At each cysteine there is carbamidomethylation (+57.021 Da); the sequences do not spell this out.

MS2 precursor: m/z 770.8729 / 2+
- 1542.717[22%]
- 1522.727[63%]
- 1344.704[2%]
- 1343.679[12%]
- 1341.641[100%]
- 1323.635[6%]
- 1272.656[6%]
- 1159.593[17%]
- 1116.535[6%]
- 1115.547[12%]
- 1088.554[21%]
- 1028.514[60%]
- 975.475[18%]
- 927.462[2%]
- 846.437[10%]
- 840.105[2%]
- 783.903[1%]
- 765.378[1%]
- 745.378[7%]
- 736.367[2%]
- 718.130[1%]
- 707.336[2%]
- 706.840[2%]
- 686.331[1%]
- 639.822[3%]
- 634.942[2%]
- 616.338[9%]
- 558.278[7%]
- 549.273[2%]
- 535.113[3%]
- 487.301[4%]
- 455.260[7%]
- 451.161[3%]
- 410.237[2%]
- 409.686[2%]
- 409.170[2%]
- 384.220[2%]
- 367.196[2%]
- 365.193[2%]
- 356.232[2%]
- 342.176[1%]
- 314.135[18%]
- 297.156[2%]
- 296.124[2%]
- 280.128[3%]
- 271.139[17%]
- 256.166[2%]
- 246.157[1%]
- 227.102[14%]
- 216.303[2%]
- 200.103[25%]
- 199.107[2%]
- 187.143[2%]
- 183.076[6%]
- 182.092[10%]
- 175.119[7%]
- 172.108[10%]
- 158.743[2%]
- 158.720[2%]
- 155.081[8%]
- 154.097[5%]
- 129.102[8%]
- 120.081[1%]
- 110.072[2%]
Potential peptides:
- QAPESPWEEQLAR (0.99)
Mods: none
Precursor mass error: -0.3 ppm
Intensity explained: 54%
Cleavages seen: 10 of 12
Source protein: DNA-directed RNA polymerase, mitochondrial (POLRMT, O00411)
Species: Homo sapiens
Precursor neutral mass: 1539.731 Da
Stretches of unproven order: P6-W7, Q10-L11
Labelled peaks: 172.108: a2, 175.119: y1, 182.092: b2-H2O, 183.076: b2-NH3, 199.107: internal PE-CO, 200.103: b2, 227.102: internal PE, 246.157: y2, 280.128: b3-NH3, 296.124: internal PES-H2O, 297.156: b3, 314.135: internal PES, 409.170: b4-NH3, 487.301: y4, 549.273: y9-H2O 2+, 558.278: y9 2+, 616.338: y5, 706.840: y12 2+, 707.336: y12 2+ isotope, 745.378: y6, 1028.514: y8, 1115.547: y9, 1323.635: y11-H2O, 1341.641: y11

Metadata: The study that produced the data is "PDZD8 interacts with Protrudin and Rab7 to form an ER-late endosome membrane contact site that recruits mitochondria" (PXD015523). The material is from Homo sapiens. DSP-crosslinked HCT116 lysates; antibody pull-down on protein G magnetic beads, on-column trypsin digestion, C18 StageTips; 50 cm PepMap column, 140 min gradient, Q Exactive Plus, data-dependent top-10 HCD; MaxQuant/Andromeda peak lists. Sample details: strain: HCT116; material: cells; treatment: DSP crosslinking; extract: immunoprecipitation, on-bead tryptic digest. Protease: trypsin. The spectra were recorded on Q Exactive Plus. Processing: isotope clusters collapsed and converted to charge 1; other peaks left as measured.